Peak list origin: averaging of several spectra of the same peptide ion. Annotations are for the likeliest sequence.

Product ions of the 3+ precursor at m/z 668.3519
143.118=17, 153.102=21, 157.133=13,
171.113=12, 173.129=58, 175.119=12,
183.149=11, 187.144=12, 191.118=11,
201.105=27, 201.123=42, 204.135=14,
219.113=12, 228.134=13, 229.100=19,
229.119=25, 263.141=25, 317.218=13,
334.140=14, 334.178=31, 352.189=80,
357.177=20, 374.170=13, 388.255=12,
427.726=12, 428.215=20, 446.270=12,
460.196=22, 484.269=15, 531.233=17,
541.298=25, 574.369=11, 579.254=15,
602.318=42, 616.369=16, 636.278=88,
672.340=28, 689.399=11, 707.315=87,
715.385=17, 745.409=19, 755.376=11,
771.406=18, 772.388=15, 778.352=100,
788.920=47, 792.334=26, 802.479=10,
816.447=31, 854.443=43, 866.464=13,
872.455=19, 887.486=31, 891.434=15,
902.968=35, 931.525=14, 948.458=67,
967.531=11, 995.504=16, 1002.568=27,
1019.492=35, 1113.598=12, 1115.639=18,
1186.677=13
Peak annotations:
854.443: b8-H2O
201.123: a2
672.340: b6
541.298: b5
229.119: b2
357.177: b3
428.215: b4
872.455: b8
771.406: b7
1113.598: b11
967.531: b9-H2O
Interpretation: VEQALMVTIAGIAAGMRNTG
Match probability: 0.90
Lower-ranked matches: none
Chemical formula: C84H147N25O27S2
Matched intensity: 16%
Cleavages seen: 8 of 19
Order taken from the database: V1-E2, I9-G11, I12-G20

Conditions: Species: Escherichia coli. Precursors were fragmented using HCD.